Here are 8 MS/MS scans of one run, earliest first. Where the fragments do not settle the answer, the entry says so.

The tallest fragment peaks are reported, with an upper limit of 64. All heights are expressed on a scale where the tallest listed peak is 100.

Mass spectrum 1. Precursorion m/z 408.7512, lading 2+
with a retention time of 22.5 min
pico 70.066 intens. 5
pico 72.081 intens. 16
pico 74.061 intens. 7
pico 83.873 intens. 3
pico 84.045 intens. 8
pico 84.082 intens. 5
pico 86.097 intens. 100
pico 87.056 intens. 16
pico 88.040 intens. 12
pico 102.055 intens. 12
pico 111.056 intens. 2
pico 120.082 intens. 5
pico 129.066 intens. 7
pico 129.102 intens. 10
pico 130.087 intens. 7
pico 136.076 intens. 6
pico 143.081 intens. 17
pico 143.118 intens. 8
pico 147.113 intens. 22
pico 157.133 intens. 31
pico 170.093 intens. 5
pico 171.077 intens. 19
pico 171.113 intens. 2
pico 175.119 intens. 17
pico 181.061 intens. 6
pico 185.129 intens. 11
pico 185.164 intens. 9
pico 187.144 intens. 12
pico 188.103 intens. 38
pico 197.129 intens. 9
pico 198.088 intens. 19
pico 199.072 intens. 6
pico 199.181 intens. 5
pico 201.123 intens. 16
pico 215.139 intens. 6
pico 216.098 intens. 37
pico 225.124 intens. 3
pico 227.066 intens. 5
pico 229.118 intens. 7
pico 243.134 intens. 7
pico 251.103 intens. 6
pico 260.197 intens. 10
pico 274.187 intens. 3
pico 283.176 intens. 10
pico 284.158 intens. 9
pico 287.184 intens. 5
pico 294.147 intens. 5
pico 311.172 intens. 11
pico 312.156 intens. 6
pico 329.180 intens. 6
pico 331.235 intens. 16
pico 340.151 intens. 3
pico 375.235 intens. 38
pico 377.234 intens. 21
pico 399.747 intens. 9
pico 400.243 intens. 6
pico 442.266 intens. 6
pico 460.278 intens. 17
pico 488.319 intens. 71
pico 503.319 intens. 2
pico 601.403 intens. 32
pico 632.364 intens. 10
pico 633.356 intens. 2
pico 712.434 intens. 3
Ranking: {"NTIITVR": "likely"}
What each peak is:
175.119: y1
274.187: y2
375.235: y3
488.319: y4
601.403: y5
216.098: b2
329.180: b3
442.266: b4
198.088: b2-H2O
199.072: b2-NH3
311.172: b3-H2O
312.156: b3-NH3
87.056: a1
188.103: a2
399.747: precursor-H2O++
187.144: TI-CO internal
197.129: TI-H2O internal
201.123: TV internal
215.139: TI internal
72.081: V immonium
74.061: T immonium
86.097: L/I immonium

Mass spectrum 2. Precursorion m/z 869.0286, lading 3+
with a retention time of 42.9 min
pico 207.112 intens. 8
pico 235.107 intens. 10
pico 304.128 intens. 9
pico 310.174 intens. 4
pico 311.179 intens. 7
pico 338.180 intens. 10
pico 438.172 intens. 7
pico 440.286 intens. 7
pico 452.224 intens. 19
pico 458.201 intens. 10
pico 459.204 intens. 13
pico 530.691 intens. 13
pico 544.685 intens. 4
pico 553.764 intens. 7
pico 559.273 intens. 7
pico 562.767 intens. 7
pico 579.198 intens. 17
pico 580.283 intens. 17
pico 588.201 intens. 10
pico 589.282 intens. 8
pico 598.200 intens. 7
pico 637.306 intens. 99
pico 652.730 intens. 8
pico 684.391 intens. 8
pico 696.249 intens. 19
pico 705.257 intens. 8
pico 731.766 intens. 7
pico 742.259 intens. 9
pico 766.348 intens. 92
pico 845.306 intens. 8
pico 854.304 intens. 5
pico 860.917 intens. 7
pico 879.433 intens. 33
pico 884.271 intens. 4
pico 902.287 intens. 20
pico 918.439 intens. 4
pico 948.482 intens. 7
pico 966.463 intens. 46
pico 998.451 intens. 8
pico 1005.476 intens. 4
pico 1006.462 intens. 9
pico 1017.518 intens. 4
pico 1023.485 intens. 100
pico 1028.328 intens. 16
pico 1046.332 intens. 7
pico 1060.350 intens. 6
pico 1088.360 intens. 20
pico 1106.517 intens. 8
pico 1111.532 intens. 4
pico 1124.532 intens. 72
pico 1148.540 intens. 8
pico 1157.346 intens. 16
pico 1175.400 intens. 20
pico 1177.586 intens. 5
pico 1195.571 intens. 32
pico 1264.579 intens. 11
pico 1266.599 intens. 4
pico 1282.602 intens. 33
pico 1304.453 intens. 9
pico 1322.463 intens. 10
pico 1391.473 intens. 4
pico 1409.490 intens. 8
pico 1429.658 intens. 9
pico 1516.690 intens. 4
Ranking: none found

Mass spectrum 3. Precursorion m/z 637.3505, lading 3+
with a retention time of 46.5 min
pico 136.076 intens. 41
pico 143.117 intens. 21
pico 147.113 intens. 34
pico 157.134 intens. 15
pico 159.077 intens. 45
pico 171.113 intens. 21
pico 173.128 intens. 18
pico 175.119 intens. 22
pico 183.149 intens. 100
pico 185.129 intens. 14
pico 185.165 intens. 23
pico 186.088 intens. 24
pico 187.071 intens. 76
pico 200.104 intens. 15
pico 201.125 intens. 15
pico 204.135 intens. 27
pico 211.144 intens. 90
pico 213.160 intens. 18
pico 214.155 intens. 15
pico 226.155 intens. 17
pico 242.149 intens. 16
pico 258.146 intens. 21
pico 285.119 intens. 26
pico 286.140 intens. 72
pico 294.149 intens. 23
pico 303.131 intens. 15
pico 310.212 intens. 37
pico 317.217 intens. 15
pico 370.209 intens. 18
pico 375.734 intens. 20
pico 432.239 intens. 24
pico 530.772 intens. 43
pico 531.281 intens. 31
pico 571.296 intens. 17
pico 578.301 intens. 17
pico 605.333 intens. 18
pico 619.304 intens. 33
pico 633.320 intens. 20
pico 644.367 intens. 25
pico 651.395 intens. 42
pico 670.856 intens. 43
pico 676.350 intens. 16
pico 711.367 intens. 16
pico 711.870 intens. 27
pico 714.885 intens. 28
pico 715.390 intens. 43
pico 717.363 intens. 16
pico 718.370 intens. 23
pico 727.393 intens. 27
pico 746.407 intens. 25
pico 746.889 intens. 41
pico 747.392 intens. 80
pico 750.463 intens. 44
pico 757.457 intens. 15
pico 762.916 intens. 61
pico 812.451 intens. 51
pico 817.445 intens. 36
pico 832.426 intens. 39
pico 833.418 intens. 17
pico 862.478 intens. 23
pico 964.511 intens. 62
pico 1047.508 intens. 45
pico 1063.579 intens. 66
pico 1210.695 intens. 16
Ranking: {"GRPGGLLVLGSANVDESLR": "very likely"}
What each peak is:
175.119: y1
619.304: y5
718.370: y6
1047.508: y10
651.395: b7
750.463: b8
375.734: b8++
762.916: y15-H2O++

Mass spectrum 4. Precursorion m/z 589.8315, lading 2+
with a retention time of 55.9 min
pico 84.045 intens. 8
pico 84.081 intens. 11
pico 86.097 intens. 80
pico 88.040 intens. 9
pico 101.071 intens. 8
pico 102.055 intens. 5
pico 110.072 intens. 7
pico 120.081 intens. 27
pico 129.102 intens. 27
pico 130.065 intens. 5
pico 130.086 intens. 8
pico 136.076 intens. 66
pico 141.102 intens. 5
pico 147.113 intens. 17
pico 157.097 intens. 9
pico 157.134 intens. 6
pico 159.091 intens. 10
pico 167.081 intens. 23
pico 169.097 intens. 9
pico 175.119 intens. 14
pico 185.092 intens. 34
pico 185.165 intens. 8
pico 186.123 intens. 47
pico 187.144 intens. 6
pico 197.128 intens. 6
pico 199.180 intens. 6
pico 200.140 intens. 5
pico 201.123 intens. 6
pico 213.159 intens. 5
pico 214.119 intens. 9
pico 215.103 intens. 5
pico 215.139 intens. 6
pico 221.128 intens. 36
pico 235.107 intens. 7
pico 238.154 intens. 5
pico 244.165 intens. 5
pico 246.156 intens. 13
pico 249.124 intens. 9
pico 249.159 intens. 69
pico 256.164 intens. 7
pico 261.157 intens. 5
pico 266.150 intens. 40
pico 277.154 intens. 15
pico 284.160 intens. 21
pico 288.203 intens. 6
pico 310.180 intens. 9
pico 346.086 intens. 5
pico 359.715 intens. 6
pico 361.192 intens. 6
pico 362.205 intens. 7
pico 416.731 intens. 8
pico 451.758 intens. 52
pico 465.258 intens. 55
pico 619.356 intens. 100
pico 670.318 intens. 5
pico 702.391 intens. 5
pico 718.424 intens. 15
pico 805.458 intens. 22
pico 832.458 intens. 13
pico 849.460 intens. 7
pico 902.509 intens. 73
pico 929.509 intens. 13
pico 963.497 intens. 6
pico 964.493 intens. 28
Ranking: {"LYPSVPFISR": "likely"}
What each peak is:
175.119: y1
619.356: y5
310.180: y5++
718.424: y6
359.715: y6++
805.458: y7
902.509: y8
451.758: y8++
277.154: b2
249.159: a2
157.097: PS-CO internal
167.081: PS-H2O internal
185.092: PS internal
197.128: VP internal
201.123: IS internal
261.157: FI internal
266.150: PSV-H2O internal
284.160: PSV internal
86.097: L/I immonium
120.081: F immonium
136.076: Y immonium

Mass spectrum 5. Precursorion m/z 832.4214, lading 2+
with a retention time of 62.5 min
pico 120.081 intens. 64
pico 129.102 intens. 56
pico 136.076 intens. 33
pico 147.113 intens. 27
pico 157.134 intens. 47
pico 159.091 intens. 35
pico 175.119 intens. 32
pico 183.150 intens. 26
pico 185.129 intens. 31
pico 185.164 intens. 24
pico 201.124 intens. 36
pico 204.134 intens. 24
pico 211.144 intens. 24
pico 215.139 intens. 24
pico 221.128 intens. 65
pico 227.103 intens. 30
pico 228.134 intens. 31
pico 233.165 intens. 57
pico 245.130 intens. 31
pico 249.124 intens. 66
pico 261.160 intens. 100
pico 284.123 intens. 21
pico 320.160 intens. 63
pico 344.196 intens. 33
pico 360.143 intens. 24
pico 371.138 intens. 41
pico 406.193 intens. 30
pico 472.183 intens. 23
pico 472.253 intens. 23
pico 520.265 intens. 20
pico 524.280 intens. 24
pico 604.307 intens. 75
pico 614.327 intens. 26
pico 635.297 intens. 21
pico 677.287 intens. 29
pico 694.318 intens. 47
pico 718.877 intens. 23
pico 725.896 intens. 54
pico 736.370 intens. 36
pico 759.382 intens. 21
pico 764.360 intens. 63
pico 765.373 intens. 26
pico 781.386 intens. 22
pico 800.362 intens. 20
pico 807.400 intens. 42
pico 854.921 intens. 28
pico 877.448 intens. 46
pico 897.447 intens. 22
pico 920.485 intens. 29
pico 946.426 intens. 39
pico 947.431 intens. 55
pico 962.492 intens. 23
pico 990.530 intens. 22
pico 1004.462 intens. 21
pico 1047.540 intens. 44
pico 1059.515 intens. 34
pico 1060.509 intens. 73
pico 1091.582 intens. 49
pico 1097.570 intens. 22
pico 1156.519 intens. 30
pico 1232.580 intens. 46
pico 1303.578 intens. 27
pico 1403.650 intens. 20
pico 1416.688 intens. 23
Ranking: {"AIEC(+57.02)VTLIGMAVGSDK": "very likely"}
What each peak is:
147.113: y1
406.193: y4
764.360: y8
877.448: y9
990.530: y10
1091.582: y11
185.129: b2
129.102: y1-H2O
157.134: a2

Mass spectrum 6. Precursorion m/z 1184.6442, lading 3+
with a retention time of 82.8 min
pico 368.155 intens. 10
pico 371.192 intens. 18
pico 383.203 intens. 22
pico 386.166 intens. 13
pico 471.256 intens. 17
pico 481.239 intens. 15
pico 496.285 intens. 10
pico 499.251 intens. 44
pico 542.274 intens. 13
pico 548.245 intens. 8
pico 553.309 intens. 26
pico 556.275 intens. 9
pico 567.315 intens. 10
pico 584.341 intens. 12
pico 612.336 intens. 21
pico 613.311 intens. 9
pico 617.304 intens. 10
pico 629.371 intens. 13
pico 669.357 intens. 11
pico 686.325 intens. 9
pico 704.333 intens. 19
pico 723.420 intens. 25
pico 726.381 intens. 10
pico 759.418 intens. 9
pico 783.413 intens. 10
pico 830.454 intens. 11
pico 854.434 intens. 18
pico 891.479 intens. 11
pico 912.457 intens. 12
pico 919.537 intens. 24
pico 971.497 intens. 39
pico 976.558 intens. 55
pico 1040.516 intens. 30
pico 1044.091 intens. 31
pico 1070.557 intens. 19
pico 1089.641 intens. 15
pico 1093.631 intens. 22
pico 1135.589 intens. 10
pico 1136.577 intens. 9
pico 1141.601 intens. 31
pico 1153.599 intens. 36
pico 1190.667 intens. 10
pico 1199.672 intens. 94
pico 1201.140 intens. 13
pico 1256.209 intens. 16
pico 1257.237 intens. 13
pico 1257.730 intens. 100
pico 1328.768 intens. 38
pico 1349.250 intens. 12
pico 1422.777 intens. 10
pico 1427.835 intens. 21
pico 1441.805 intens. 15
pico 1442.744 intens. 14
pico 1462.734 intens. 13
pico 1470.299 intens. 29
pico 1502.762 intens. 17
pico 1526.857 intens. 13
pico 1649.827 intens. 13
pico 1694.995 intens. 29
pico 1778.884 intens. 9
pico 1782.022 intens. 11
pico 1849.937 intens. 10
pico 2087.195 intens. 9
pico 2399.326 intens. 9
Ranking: unassigned

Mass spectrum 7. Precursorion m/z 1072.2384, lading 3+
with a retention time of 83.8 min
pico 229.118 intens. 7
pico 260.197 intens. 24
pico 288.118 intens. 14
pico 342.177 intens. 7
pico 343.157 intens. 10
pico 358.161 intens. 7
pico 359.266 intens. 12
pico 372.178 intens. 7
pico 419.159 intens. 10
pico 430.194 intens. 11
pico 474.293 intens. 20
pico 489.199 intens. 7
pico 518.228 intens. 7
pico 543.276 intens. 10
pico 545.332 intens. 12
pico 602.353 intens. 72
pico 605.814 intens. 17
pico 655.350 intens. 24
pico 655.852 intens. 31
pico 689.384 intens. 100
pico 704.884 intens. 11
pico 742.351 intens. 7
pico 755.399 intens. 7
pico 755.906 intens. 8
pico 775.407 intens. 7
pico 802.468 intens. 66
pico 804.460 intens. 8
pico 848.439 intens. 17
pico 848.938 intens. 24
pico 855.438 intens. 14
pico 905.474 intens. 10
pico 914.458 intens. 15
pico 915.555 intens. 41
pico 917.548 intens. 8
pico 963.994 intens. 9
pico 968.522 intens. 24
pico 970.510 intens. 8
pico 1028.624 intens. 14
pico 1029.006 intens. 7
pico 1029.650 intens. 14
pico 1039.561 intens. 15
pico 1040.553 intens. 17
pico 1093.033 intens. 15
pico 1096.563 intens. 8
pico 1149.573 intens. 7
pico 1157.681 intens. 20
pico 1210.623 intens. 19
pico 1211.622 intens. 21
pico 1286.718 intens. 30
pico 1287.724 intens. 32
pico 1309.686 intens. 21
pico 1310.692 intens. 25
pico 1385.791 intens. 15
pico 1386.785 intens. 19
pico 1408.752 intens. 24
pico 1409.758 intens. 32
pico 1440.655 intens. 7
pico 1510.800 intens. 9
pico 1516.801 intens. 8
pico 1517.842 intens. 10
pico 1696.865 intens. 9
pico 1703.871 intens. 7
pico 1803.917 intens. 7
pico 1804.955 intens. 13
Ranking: no peptide assigned
Several fragments fit a peptide of similar m/z: AAYPTHTIIAGNVVTGEMVEELILSGADVIK/3 at m/z 1071.23, with y2 260.197, y3 359.266, y4 474.293, y5 545.332, y6 602.353, y7 689.384, b7 742.351, y8 802.468, b8 855.438, y9 915.555, b9 968.522, b10 1039.561, y11 1157.681, b12 1210.623, y12 1286.718, b13 1309.686, y13 1385.791, b14 1408.752

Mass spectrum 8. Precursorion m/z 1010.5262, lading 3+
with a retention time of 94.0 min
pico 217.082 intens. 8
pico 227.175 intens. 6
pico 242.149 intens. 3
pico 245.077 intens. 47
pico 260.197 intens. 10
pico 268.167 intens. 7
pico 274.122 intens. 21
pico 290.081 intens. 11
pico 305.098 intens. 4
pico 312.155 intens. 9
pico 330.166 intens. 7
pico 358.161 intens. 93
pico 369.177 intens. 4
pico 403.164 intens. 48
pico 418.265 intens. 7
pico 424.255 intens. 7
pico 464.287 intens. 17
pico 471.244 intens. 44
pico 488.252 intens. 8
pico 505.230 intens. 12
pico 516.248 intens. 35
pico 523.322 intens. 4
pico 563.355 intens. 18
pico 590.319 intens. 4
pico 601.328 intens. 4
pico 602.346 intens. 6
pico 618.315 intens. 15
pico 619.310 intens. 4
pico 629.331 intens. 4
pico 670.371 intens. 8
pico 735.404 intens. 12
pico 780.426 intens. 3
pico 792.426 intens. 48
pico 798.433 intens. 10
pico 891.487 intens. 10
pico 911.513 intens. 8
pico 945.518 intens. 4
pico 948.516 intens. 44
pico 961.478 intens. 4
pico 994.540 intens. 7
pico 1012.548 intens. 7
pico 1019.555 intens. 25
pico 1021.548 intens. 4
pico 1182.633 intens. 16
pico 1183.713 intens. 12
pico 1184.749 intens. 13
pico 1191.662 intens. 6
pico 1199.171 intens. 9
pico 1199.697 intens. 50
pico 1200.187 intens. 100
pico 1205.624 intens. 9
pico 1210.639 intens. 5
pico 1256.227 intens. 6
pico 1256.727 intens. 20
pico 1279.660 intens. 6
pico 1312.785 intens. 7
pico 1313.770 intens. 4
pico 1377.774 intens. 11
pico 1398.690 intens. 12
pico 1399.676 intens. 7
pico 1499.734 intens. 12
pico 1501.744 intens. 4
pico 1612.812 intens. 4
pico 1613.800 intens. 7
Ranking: not identified

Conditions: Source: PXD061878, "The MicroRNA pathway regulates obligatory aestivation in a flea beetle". The analysed material came from Psylliodes chrysocephalus. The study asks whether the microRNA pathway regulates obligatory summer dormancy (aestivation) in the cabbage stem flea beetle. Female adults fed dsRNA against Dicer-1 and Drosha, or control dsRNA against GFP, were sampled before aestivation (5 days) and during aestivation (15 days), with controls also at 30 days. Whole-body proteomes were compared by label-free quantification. Experimental condition: material: whole body, adult females (pool of 4). Proteolytic enzyme: trypsin. Instrument: Q Exactive (fragmentation by HCD).